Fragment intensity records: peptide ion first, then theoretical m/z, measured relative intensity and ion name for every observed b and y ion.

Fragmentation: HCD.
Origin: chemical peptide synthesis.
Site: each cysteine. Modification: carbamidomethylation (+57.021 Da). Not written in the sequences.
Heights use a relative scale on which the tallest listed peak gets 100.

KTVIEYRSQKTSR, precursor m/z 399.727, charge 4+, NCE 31
175.119: 9 (y1+)
182.103: 2 (y3++)
230.150: 2 (b2+)
246.150: 1 (y4++)
262.151: 17 (y2+)
329.218: 7 (b3+)
342.521: 15 (y8+++)
363.199: 34 (y3+)
385.535: 1 (y9+++)
423.230: 10 (y10+++)
431.746: 4 (y7++)
442.302: 3 (b4+)
456.253: 5 (y11+++)
489.274: 2 (b8++)
489.935: 5 (y12+++)
491.294: 5 (y4+)
513.278: 39 (y8++)
553.304: 2 (b9++)
571.345: 1 (b5+)
577.799: 61 (y9++)
634.341: 100 (y10++)
683.875: 7 (y11++)
706.384: 2 (y6+)

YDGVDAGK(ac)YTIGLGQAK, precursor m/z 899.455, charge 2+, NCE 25
147.113: 5 (y1+)
218.150: 12 (y2+)
279.098: 17 (b2+)
336.119: 40 (b3+)
346.208: 6 (y3+)
403.230: 45 (y4+)
435.187: 21 (b4+)
516.314: 13 (y5+)
550.214: 25 (b5+)
573.336: 89 (y6+)
621.251: 15 (b6+)
624.851: 2 (y12++)
678.273: 5 (b7+)
682.364: 4 (y13++)
686.420: 28 (y7+)
731.899: 4 (y14++)
760.409: 15 (y15++)
787.467: 57 (y8+)
817.923: 4 (y16++)
848.378: 24 (b8+)
950.531: 93 (y9+)
1011.442: 7 (b9+)
1112.490: 8 (b10+)
1120.636: 27 (y10+)
1177.658: 100 (y11+)
1225.573: 7 (b11+)
1248.695: 53 (y12+)
1282.595: 6 (b12+)
1363.722: 94 (y13+)
1395.679: 7 (b13+)
1452.701: 2 (b14+)
1462.790: 2 (y14+)
1519.812: 5 (y15+)

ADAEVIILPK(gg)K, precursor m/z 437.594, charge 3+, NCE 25
147.113: 2 (y1+)
187.071: 10 (b2+)
243.655: 10 (y3++)
258.108: 3 (b3+)
300.197: 4 (y4++)
387.151: 9 (b4+)
389.251: 8 (y2+)
486.219: 24 (b5+)
486.303: 100 (y3+)
527.337: 1 (y8++)
599.304: 26 (b6+)
599.388: 24 (y4+)
825.556: 6 (y6+)
924.624: 2 (y7+)

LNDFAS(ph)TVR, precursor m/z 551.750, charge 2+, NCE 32
175.119: 61 (y1+)
228.134: 100 (b2+)
274.187: 15 (y2+)
343.161: 79 (b3+)
375.235: 33 (y3+)
380.673: 8 (y6++)
542.233: 40 (y4+)
613.271: 22 (y5+)
760.339: 50 (y6+)
875.366: 58 (y7+)
989.409: 41 (y8+)

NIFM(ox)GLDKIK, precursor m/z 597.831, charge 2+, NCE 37
147.113: 53 (y1+)
228.134: 100 (b2+)
260.197: 26 (y2+)
375.203: 34 (b3+)
388.292: 49 (y3+)
410.733: 13 (y7++)
484.268: 29 (y8++)
503.319: 29 (y4+)
522.238: 4 (b4+)
540.810: 6 (y9++)
579.260: 4 (b5+)
616.403: 9 (y5+)
673.424: 95 (y6+)
692.344: 2 (b6+)
807.371: 1 (b7+)
820.460: 41 (y7+)
967.528: 64 (y8+)

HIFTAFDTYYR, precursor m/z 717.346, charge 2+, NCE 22
175.119: 1 (y1+)
251.150: 66 (b2+)
398.219: 8 (b3+)
499.266: 3 (b4+)
570.303: 5 (b5+)
602.293: 9 (y4+)
832.399: 6 (b7+)
864.389: 10 (y6+)
935.426: 7 (y7+)
1036.473: 18 (y8+)
1183.542: 100 (y9+)
1296.626: 12 (y10+)